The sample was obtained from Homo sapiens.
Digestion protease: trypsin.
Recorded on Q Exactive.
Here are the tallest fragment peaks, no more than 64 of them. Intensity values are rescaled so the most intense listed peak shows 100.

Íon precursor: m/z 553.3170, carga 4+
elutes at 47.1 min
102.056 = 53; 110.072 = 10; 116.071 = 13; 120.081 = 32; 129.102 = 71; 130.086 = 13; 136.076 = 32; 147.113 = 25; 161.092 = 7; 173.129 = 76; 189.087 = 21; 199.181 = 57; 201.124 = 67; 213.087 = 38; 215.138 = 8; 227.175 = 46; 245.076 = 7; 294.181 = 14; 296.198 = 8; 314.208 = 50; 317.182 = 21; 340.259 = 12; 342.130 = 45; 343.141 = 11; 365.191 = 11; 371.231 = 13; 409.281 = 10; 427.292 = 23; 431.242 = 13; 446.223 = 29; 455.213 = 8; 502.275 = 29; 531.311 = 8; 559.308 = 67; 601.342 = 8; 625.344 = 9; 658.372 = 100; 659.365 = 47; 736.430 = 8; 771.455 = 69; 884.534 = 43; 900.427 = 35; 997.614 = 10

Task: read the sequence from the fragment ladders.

The uncharged mass of the precursor at m/z 553.3170 (4+) is 2209.239 Da.

From a start of water plus a proton (19.018), the y ions read from the C-terminal end:
y1 147.113: +128.095 = K
y2 294.181: +147.068 = F
y3 431.242: +137.061 = H
y4 502.275: +71.033 = A
y5 601.342: +99.067 = V
y6 658.372: +57.030 = G
y7 771.455: +113.083 = L/I
y8 884.534: +113.079 = L/I
y9 997.614: +113.080 = L/I
Last y -> MH+ (whole peptide): 1212.63 = a gap that this step does not resolve

b ladder, read from the N-terminal end, beginning with a proton (1.007):
b2 189.087: +188.080 = a gap consistent with G + M, or S + T
b3 317.182: +128.095 = K
b4 446.223: +129.041 = E
b5 559.308: +113.085 = L/I
b ion 900.427: +341.119 = a gap that this step does not resolve

b 900.427 plus y 997.614 differs from the neutral mass plus two protons by 313.21 = a gap that this step does not resolve

Combined: <gap 188.080>KEL<gap 341.119><gap 313.21>LLLGVAHFK. These steps give only the mass of each gap. I and L are not distinguished.

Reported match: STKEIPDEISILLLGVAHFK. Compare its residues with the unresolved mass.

188.080 Da is ST, whose residues add up to 188.080.
341.119 Da is PDE, whose residues add up to 341.122.
313.21 Da is ISI, whose residues add up to 313.200.
The whole peptide comes to 2209.236 Da, against 2209.239 measured.

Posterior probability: 0.99
Assignments: 102.056 imm E; 110.072 imm H; 120.081 imm F; 129.102 y(1)-H2O; 130.086 y(1)-NH3; 147.113 y(1); 161.092 a(2); 189.087 b(2); 199.181 internal IL-CO; 201.124 y(5)^3; 213.087 internal PD; 227.175 internal IL; 245.076 internal DE; 294.181 y(2); 296.198 internal ISI-H2O; 314.208 internal ISI; 317.182 b(3); 340.259 internal ILL; 342.130 internal PDE; 365.191 internal GVAH; 371.231 internal KEI; 427.292 internal ISIL; 431.242 y(3); 446.223 b(4); 455.213 internal EIPD; 502.275 y(4); 531.311 a(5); 559.308 b(5); 601.342 y(5); 658.372 y(6); 771.455 y(7); 884.534 y(8); 900.427 b(8); 997.614 y(9)